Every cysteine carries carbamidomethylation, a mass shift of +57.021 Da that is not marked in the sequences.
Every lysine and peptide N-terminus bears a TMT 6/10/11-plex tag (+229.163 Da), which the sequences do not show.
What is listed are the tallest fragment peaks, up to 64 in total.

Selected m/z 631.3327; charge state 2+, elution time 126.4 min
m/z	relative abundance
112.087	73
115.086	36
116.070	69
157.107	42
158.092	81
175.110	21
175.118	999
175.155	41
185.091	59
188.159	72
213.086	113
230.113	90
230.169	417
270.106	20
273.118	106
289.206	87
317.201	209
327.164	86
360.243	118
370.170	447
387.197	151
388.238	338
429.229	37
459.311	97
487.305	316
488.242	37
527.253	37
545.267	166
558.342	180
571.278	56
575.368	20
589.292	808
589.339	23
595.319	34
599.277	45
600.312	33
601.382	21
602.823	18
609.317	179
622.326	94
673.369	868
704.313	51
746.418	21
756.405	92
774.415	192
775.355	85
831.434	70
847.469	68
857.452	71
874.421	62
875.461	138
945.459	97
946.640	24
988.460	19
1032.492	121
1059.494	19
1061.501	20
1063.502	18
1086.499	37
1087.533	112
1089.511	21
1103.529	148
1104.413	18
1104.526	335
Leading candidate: SAVADTTPDR (confidence 99%)
PTMs: only the fixed ones
Molecular formula: C49[13C]4H89N14[15N]O20
Calculated mass: 1260.6513 Da
Mass error: -0.3 ppm
Bond coverage: 8 of 9
Observed mass: 1260.651 Da
Labelled peaks: y1 at 175.118 | b5 at 673.369 | y5 at 589.292 | y3-NH3 at 370.170 | whole tag at 230.169 | b2 at 388.238 | b3 at 487.305 | b1 at 317.201 | b6 at 774.415 | b4 at 558.342 | y3 at 387.197 | b7 at 875.461 | a2 at 360.243 | internal PD at 213.086 | b9 at 1087.533 | y2-NH3 at 273.118 | a3 at 459.311 | y9 at 945.459 | p-H2O^2 at 622.326 | b6-H2O at 756.405 | a1 at 289.206 | y7 at 775.355 | y1-NH3 at 158.092 | immonium R-NH3 at 112.087 | b7-H2O at 857.452 | a7 at 847.469 | y8 at 874.421 | internal PD-CO at 185.091 | y5-H2O at 571.278 | y6 at 704.313 | y1-H2O at 157.107 | y4 at 488.242 | a6 at 746.418

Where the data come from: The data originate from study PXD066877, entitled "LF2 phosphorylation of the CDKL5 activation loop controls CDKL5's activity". Sample source (organism): Chlamydomonas reinhardtii. Proteolysis was carried out with trypsin. The technique used to fragment the peptides was HCD.